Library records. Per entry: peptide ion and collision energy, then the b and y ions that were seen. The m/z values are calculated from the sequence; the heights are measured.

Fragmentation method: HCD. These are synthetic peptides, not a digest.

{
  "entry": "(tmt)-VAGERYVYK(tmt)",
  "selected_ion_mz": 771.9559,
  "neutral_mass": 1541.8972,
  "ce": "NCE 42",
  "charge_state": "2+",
  "peak_list": [[329.239, 100, "b1"], [371.724, 8, "b5(2+)"], [376.276, 93, "y1"], [400.276, 54, "b2"], [457.297, 23, "b3"], [479.290, 29, "y5(2+)"], [539.339, 86, "y2"], [586.340, 46, "b4"], [638.407, 31, "y3"], [742.441, 53, "b5"], [801.471, 41, "y4"], [957.572, 16, "y5"], [1004.573, 14, "b7"], [1167.636, 18, "b8"], [1214.673, 30, "y8"]]
}

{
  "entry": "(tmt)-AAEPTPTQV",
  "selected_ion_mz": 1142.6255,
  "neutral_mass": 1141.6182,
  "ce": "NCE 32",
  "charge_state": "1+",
  "peak_list": [[246.145, 8, "y2"], [301.207, 20, "b1"], [347.193, 3, "y3"], [372.244, 27, "b2"], [444.245, 36, "y4"], [501.287, 100, "b3"], [545.293, 4, "y5"], [598.340, 18, "b4"], [642.346, 19, "y6"], [699.387, 58, "b5"], [771.388, 2, "y7"], [842.425, 1, "y8"], [897.488, 6, "b7"], [1025.547, 10, "b8"]]
}

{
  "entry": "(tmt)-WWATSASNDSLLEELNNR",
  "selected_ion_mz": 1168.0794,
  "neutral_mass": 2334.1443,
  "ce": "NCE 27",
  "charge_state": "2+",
  "peak_list": [[175.119, 16, "y1"], [289.162, 7, "y2"], [403.205, 14, "y3"], [416.250, 93, "b1"], [516.289, 36, "y4"], [602.329, 55, "b2"], [645.331, 36, "y5"], [673.366, 54, "b3"], [774.414, 49, "b4"], [861.446, 25, "b5"], [887.458, 13, "y7"], [932.483, 27, "b6"], [960.458, 5, "y17(2+)"], [1019.515, 9, "b7"], [1087.574, 100, "y9"], [1133.558, 12, "b8"], [1202.601, 7, "y10"], [1248.585, 47, "b9"], [1448.701, 7, "b11"], [1474.713, 7, "y13"], [1561.745, 15, "y14"], [1662.793, 12, "y15"], [1690.827, 10, "b13"], [1733.830, 15, "y16"], [1919.909, 7, "y17"]]
}

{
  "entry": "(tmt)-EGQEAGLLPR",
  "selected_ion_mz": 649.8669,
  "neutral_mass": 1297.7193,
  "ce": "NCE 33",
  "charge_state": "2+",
  "peak_list": [[175.119, 62, "y1"], [272.172, 100, "y2"], [359.213, 100, "b1"], [385.256, 22, "y3"], [416.234, 22, "b2"], [498.340, 4, "y4"], [544.293, 33, "b3"], [555.361, 20, "y5"], [626.398, 100, "y6"], [673.335, 78, "b4"], [744.373, 18, "b5"], [755.441, 18, "y7"], [801.394, 84, "b6"], [883.500, 7, "y8"], [914.478, 100, "b7"], [940.521, 62, "y9"], [1027.562, 78, "b8"], [1124.615, 11, "b9"]]
}

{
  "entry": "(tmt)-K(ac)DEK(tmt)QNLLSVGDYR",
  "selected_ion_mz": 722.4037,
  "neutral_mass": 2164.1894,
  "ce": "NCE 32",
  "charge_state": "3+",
  "peak_list": [[175.119, 6, "y1"], [338.182, 100, "y2"], [400.276, 3, "b1"], [501.305, 2, "b4(2+)"], [510.231, 1, "y4"], [515.303, 8, "b2"], [565.335, 4, "b5(2+)"], [622.356, 8, "b6(2+)"], [644.345, 2, "b3"], [678.898, 10, "b7(2+)"], [696.331, 3, "y6"], [735.440, 10, "b8(2+)"], [761.433, 1, "y11(2+)"], [778.956, 6, "b9(2+)"], [809.415, 2, "y7"], [825.954, 4, "y12(2+)"], [828.490, 2, "b10(2+)"], [857.001, 1, "b11(2+)"], [914.514, 34, "b12(2+)"], [922.499, 1, "y8"], [996.046, 2, "b13(2+)"]]
}

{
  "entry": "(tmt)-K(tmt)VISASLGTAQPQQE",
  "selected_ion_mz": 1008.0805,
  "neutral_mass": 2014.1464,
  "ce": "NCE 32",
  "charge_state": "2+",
  "peak_list": [[148.060, 4, "y1"], [276.119, 32, "y2"], [404.178, 6, "y3"], [501.230, 100, "y4"], [579.387, 12, "b7(2+)"], [587.428, 20, "b1"], [607.897, 19, "b8(2+)"], [629.289, 3, "y5"], [658.421, 30, "b9(2+)"], [686.497, 16, "b2"], [693.940, 25, "b10(2+)"], [757.969, 49, "b11(2+)"], [799.581, 21, "b3"], [806.495, 2, "b12(2+)"], [870.525, 4, "b13(2+)"], [886.613, 11, "b4"], [934.554, 3, "b14(2+)"], [957.650, 16, "b5"], [1044.682, 17, "b6"], [1157.766, 15, "b7"], [1214.787, 12, "b8"], [1315.835, 16, "b9"], [1386.872, 18, "b10"], [1514.931, 37, "b11"]]
}

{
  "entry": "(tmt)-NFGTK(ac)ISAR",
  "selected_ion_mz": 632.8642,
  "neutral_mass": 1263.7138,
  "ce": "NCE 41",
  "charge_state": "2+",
  "peak_list": [[175.119, 100, "y1"], [246.156, 15, "y2"], [333.188, 18, "y3"], [344.213, 52, "b1"], [446.272, 9, "y4"], [491.282, 20, "b2"], [548.303, 17, "b3"], [616.378, 8, "y5"], [649.351, 46, "b4"], [717.425, 6, "y6"], [774.447, 21, "y7"], [819.456, 43, "b5"], [921.515, 18, "y8"], [932.540, 8, "b6"], [1019.572, 6, "b7"]]
}